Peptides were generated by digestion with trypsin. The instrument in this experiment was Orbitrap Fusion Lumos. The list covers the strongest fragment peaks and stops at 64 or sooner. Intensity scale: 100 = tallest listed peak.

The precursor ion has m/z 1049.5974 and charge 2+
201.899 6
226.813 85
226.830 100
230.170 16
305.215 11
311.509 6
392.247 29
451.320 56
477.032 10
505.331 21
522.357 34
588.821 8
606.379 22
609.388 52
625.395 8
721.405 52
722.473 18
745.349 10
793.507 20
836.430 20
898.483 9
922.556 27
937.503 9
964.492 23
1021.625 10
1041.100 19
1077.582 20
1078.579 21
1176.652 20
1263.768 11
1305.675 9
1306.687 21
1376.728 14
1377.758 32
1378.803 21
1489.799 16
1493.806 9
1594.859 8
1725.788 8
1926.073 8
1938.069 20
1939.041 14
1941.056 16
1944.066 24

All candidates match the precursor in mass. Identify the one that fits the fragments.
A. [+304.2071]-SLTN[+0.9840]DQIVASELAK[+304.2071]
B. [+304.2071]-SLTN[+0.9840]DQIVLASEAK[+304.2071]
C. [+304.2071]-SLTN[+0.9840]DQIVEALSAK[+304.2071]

C: [+304.2071]-SLTN[+0.9840]DQIVEALSAK[+304.2071].

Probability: 99%
Interpreted peaks: 451.320 -> y1; 721.405 -> b4; 609.388 -> y3; 522.357 -> y2; 392.247 -> b1; 922.556 -> y6; 964.492 -> b6; 606.379 -> b3; 1078.579 -> b7 M+1; 505.331 -> b2; 1176.652 -> b8; 836.430 -> b5; 793.507 -> y5; 1077.582 -> b7; 1041.100 -> parent-NH3++; 722.473 -> y4; 1489.799 -> b11; 1376.728 -> b10; 305.215 -> tag ion; 1021.625 -> y7; 1305.675 -> b9